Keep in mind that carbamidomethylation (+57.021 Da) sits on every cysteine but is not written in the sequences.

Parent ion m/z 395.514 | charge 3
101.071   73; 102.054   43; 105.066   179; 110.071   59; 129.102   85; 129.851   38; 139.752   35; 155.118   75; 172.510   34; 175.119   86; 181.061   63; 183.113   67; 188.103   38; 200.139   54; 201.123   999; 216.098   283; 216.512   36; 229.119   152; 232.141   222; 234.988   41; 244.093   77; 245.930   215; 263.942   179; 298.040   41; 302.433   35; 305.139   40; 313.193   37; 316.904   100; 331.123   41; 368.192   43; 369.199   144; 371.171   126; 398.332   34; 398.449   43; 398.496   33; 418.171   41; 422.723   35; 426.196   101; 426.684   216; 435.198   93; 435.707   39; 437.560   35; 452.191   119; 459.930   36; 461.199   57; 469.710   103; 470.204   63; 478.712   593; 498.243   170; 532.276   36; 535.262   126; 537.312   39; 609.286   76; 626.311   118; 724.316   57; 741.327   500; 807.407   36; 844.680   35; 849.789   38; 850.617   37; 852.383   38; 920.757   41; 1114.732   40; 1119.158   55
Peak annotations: 101.07 is immonium Q; 102.05 is immonium E; 110.07 is immonium H; 175.12 is y1; 188.10 is int(SQ-CO); 201.12 is a2; 216.10 is int(SQ); 229.12 is b2; 232.14 is y2; 244.09 is int(QD); 305.14 is y5-NH3 2+; 331.12 is int(SQD); 369.20 is y3; 371.17 is y6 2+; 426.20 is b4-H2O; 426.68 is y7-NH3 2+; 435.20 is y7 2+; 452.19 is int(QEHG); 469.71 is y8-H2O 2+; 470.20 is y8-NH3 2+; 478.71 is y8 2+; 498.24 is y4; 535.26 is y9 2+; 609.29 is y5-NH3; 626.31 is y5; 741.33 is y6
Suggested sequence: N[Deamidated]LSQDQEHGR - 99%
PTMs: deamidation on N1 | Elemental formula: C46H73N17O20 | Matched intensity: 68% | Measured neutral mass: 1183.520 Da

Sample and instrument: The sample was obtained from Homo sapiens. The protease here was trypsin. Precursor fragmentation: HCD.